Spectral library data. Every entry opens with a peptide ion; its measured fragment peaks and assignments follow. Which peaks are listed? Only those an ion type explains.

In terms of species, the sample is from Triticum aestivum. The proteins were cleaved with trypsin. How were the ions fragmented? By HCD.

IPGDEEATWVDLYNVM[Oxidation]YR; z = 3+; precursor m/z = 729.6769
136.076	90	Y immonium
159.092	100	W immonium
175.119	33	y1
183.150	17	a2
211.145	8	b2
215.104	10	VD internal
270.110	11	PGD internal
278.116	8	YN internal
321.160	12	y2-NH3
338.186	13	y2
399.154	15	PGDE internal
401.182	10	WVD internal
421.221	8	y3-CH4SO
485.219	15	y3
520.288	14	y4-CH4SO
528.193	15	PGDEE internal
584.286	15	y4
599.232	22	PGDEEA internal
634.332	45	y5-CH4SO
641.278	10	b6
698.329	50	y5
712.314	15	b7
795.353	39	b8-H2O
797.394	51	y6-CH4SO
813.362	21	b8
861.395	46	y6
974.491	15	y7
981.431	15	b9-H2O
999.446	19	b9
1025.506	44	y8-CH4SO
1089.499	25	y8
1213.544	28	b11
Estimated confidence: secure

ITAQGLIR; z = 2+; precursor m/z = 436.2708
112.087	2	R-NH3 immonium
143.118	3	GL-CO internal
145.098	12	TA-CO internal
155.082	2	TA-H2O internal
158.093	4	y1-NH3
171.114	2	GL internal
173.092	8	TA internal
175.119	32	y1
187.145	43	a2
197.129	25	b2-H2O
200.104	5	AQ internal
215.140	16	b2
257.124	7	AQG internal
268.168	6	b3-H2O
271.178	7	y2-NH3
288.205	5	y2
299.171	4	QGL internal
370.210	4	AQGL internal
401.288	4	y3
441.284	5	y4-NH3
458.310	38	y4
569.344	11	y5-NH3
586.369	32	y5
640.375	6	y6-NH3
657.406	100	y6
740.448	7	y7-H2O
741.428	6	y7-NH3
758.454	87	y7
Estimated confidence: secure

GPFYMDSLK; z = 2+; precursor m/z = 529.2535
120.081	42	F immonium
127.087	100	a2
129.102	14	y1-H2O
130.087	12	y1-NH3
136.076	54	Y immonium
147.113	23	y1
155.082	83	b2
173.129	5	SL-CO internal
201.124	5	SL internal
217.134	14	PF-CO internal
245.128	6	PF internal
247.076	3	MD internal
260.197	8	y2
267.116	6	YM-CO internal
274.158	5	a3
283.145	12	FY-CO internal
284.143	3	b3-H2O
295.112	5	YM internal
302.150	10	b3
311.139	8	FY internal
316.099	5	MDS-H2O internal
334.107	10	MDS internal
347.230	19	y3
410.142	5	YMD internal
462.256	15	y4
497.170	5	YMDS internal
500.746	3	y8(2+)
593.297	29	y5
756.361	48	y6
903.429	37	y7
Estimated confidence: secure

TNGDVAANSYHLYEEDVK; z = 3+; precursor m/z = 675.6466
110.072	49	H immonium
129.103	73	y1-H2O
130.087	42	y1-NH3
136.076	31	Y immonium
143.082	11	AA internal
144.077	10	NG-CO internal
147.113	93	y1
171.113	16	VA internal
172.072	30	NG internal
188.103	13	a2
198.088	15	b2-H2O
199.071	23	b2-NH3
216.098	60	b2
228.171	11	y2-H2O
246.182	100	y2
251.150	10	HL internal
255.110	13	b3-H2O
256.091	11	b3-NH3
272.125	22	GDV internal
273.121	17	b3
287.101	13	NGD internal
343.164	11	GDVA internal
361.208	11	y3
370.136	10	b4-H2O
371.121	54	b4-NH3
388.149	17	b4
490.255	14	y4
516.753	11	y8(2+)
619.298	17	y5
698.825	11	y11(2+)
734.345	24	y12(2+)
769.863	35	y13(2+)
782.360	41	y6
819.401	12	y14(2+)
895.444	36	y7
905.427	17	y16(2+)
1032.502	41	y8
1195.559	14	y9
1282.603	15	y10
1396.642	13	y11
1467.687	13	y12
Estimated confidence: secure

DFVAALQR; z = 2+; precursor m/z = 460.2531
112.087	1	R-NH3 immonium
115.087	1	AA-CO internal
120.081	25	F immonium
143.082	1	AA internal
143.119	6	VA-CO internal
158.093	2	y1-NH3
171.113	5	VA internal
175.119	19	y1
235.108	100	a2
242.151	7	LQ internal
245.093	2	b2-H2O
256.168	2	AAL internal
263.103	41	b2
286.152	8	y2-NH3
303.179	5	y2
362.173	6	b3
399.237	3	y3-NH3
416.263	9	y3
470.275	2	y4-NH3
487.300	29	y4
541.309	3	y5-NH3
558.337	77	y5
640.378	1	y6-NH3
657.406	44	y6
Estimated confidence: secure